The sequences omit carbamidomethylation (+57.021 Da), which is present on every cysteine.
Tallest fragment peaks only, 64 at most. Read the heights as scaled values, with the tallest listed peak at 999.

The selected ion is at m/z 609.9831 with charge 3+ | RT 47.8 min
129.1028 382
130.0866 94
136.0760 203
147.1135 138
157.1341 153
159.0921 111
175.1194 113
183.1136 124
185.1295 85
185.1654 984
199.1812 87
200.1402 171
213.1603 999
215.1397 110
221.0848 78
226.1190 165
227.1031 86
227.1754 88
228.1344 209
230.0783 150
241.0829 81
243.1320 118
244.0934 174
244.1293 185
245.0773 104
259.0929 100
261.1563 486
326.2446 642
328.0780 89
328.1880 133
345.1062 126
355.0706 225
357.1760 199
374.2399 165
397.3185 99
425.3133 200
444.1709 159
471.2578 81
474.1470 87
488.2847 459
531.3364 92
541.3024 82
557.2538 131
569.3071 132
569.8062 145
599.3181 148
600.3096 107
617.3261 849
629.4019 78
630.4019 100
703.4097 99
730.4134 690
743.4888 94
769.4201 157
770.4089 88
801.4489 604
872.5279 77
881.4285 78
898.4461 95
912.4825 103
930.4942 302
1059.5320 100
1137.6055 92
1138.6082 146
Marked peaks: 213.16: b(2); 185.17: a(2); 617.33: y(5); 730.41: y(6); 326.24: b(3); 801.45: y(7); 261.16: y(2); 488.28: y(4); 129.10: y(1)-H2O; 930.49: y(8); 228.13: int. NL; 425.31: b(4); 357.18: int. LEN; 244.13: y(2)-NH3; 244.09: int. EN; 200.14: int. NL-CO; 374.24: y(3); 444.17: int. VDND; 769.42: b(7); 157.13: int. AL-CO; 230.08: int. DN; 599.32: y(5)-H2O; 147.11: y(1); 328.19: int. LVD; 345.11: int. DND; 245.08: int. DE; 912.48: y(8)-H2O; 259.09: int. EE; 1059.53: y(9); 397.32: a(4); 898.45: b(8); 130.09: y(1)-NH3; 227.18: int. LL; 199.18: int. LL-CO; 474.15: int. DNDE; 185.13: int. AL; 241.08: int. EE-H2O; 471.26: y(4)-NH3; 881.43: b(8)-NH3
Putative IDs:
#1 VLLVDNDEEALENLNK	0.99
PTMs: none
Backbone bonds with an ion: 12 of 15
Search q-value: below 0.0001
Source protein: Uncharacterized protein (FUG_LOCUS211616, A0A2H3GRB1)
Protein positions: 37-52
Neutral mass: 1826.927 Da

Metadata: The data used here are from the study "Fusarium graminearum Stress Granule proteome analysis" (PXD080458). The sample is from Fusarium graminearum. Experimental condition: extract: stress granule-enriched fraction. The proteins had been digested by trypsin. The peptides were measured on Q Exactive.